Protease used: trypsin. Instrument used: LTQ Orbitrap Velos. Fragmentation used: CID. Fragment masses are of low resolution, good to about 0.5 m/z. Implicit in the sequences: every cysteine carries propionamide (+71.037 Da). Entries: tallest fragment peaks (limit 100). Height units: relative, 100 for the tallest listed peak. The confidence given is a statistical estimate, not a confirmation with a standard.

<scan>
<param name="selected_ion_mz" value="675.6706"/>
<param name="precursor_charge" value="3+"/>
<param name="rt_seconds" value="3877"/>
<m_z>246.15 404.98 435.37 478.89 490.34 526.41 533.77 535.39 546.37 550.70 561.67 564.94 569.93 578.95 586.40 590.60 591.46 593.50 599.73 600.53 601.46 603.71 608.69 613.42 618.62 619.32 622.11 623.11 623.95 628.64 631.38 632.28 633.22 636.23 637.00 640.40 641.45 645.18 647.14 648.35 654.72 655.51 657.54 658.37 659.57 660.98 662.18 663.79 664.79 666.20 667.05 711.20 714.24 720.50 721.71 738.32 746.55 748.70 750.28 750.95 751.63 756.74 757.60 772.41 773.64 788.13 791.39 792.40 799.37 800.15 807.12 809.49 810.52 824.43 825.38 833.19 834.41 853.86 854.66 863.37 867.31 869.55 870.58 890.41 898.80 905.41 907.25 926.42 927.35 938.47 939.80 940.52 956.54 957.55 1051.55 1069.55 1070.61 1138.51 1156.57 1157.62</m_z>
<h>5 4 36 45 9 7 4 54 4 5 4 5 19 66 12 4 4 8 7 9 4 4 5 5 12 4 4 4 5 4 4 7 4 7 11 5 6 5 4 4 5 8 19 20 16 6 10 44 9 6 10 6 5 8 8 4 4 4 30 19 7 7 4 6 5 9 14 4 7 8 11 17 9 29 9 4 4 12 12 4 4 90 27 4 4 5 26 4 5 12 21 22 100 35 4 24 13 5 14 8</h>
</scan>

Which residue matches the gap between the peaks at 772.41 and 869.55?
A residue mass of 97.05, that of proline (P), matches the observed gap of 97.14.

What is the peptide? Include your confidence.
M(+15.99)TGVADFAFISPVSPQDVK (99%)

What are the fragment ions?
246.15  y2
435.37  y8++
478.89  b9++ or y9++
535.39  b10++ or y10++
569.93  b11-H2O++
578.95  b11++
586.40  y5
738.32  b7
772.41  y7
791.39  b8-H2O
792.40  b8-H2O M+1
809.49  b8
810.52  b8 M+1
869.55  y8
870.58  y8 M+1
890.41  b17++
939.80  y18++ or b18++
956.54  y9
957.55  y9 M+1
1069.55  b10 or y10
1156.57  b11
1157.62  b11 M+1